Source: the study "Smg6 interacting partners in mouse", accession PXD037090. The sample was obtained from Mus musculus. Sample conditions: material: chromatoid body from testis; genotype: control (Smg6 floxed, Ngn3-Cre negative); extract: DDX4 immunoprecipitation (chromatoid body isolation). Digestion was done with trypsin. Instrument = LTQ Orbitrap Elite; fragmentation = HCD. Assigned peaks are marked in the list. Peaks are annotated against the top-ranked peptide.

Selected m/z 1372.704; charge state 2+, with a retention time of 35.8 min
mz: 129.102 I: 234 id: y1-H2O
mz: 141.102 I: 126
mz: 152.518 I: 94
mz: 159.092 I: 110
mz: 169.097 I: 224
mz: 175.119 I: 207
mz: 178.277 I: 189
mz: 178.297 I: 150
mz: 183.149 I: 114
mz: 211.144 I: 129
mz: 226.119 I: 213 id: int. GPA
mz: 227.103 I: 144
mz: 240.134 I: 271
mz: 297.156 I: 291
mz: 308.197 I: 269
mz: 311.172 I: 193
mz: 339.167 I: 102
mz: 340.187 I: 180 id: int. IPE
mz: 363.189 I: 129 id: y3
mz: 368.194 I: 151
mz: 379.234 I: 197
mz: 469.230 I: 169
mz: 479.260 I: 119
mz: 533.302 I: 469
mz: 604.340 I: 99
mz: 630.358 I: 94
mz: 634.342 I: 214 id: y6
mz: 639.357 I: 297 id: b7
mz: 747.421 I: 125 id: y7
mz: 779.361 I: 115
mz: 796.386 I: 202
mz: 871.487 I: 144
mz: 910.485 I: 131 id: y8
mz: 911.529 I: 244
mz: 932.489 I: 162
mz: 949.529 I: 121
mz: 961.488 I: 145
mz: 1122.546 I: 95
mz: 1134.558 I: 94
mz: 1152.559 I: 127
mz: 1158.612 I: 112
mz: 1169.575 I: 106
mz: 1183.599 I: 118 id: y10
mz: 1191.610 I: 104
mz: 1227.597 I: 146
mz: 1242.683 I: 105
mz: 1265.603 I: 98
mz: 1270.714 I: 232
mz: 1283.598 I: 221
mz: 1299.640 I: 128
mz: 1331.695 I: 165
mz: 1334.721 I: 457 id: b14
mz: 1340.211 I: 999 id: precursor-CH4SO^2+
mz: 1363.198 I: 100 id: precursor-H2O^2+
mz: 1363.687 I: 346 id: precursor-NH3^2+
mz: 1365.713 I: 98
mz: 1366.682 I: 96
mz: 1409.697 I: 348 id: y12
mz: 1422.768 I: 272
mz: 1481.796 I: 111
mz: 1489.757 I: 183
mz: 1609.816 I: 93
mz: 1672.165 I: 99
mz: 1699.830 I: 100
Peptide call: RGPGGTLPGPAM[Oxidation]LIPELC[Carbamidomethyl]YLTGLTDK via the M+1 peak [35%]
Precursor neutral mass: 2743.393 Da (M+1 peak)